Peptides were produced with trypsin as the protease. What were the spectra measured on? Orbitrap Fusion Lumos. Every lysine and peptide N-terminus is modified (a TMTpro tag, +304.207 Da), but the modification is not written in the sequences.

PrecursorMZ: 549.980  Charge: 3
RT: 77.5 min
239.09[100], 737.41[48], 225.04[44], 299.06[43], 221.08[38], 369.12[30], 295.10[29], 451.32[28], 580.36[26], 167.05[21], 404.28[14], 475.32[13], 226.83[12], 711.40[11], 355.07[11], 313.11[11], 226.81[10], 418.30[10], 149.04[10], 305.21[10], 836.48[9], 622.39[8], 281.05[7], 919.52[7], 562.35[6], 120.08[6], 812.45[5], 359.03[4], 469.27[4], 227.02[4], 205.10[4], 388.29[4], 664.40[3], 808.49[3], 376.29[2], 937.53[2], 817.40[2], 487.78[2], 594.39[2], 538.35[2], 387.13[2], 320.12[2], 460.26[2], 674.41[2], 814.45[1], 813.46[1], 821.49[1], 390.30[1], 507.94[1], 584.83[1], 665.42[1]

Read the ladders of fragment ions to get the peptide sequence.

The precursor ion (m/z 549.980, charge 3+) has a neutral mass of 1646.918 Da.

y series, read from the C-terminus, starting from water plus a proton (19.018):
y1 451.32: +432.30 = K(+304.21)
y2 580.36: +129.04 = E
y3 711.40: +131.04 = M
y4 812.45: +101.05 = T
What is left from the last y ion to MH+: 835.48 = a gap, left open

We read the b series from the N-terminus, starting from a proton (1.007):
b1 418.30: +417.29 = L/I with the terminal +304.21
b2 475.32: +57.02 = G
b3 622.39: +147.07 = F
b4 737.41: +115.02 = D
b5 836.48: +99.07 = V
b6 937.53: +101.05 = T
(MH+ - H2O) less the final b ion: 692.38 = a gap, left open

The peptide LGFDVTMEK is the match, with a theoretical mass of 1646.920 Da. The mass differences alone cannot distinguish L from I.

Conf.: very high, 99%
Peaks accounted for: {"imm. F": 120.08, "intact tag": 305.21, "GFD internal": 320.12, "a1": 390.30, "b1": 418.30, "y1": 451.32, "b2": 475.32, "y2-H2O": 562.35, "y2": 580.36, "a3": 594.39, "b3": 622.39, "y3": 711.40, "b4": 737.41, "a5": 808.49, "y4": 812.45, "b5": 836.48, "b6-H2O": 919.52, "b6": 937.53}